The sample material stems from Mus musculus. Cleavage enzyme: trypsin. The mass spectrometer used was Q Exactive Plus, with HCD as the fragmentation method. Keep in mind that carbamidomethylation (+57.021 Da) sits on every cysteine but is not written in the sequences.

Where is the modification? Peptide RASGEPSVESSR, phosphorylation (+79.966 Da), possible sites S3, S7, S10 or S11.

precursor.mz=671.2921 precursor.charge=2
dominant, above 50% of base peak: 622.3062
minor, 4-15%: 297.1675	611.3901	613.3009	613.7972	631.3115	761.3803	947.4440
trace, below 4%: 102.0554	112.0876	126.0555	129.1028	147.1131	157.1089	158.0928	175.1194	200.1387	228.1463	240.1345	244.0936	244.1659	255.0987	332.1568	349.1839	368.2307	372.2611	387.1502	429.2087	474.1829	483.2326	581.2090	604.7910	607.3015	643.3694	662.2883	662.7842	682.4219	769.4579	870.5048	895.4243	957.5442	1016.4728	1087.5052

The fragment evidence, b5+ at 581.2090, y7+ at 761.3803 and y9+ at 947.4440, agrees with S3 but not with S7. There is a fit between y3+ at 349.1839, y7+ at 761.3803 and y9+ at 947.4440 and S3, and none between y3+ at 349.1839, y7+ at 761.3803 and y9+ at 947.4440 and S10. When tested against y3+ at 349.1839, y7+ at 761.3803 and y9+ at 947.4440, the placement at S3 holds and the placement at S11 does not. The modification is assigned to S3: RAS[Phospho]GEPSVESSR.

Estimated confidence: firm, 99%
Fragment assignments:
622.3062  prec-H3PO4++
761.3803  y7+
297.1675  b3-H3PO4+
947.4440  y9+
175.1194  y1+
349.1839  y3+
483.2326  b5-H3PO4+
581.2090  b5+
228.1463  b2+
895.4243  b9-H3PO4+
1016.4728  y10-H3PO4+
1087.5052  y11-H3PO4+
112.0876  R-NH3 immonium
662.7842  prec-NH3++
102.0554  E immonium
158.0928  y1-NH3+
332.1568  y3-NH3+
157.1089  y1-H2O+
662.2883  prec-H2O++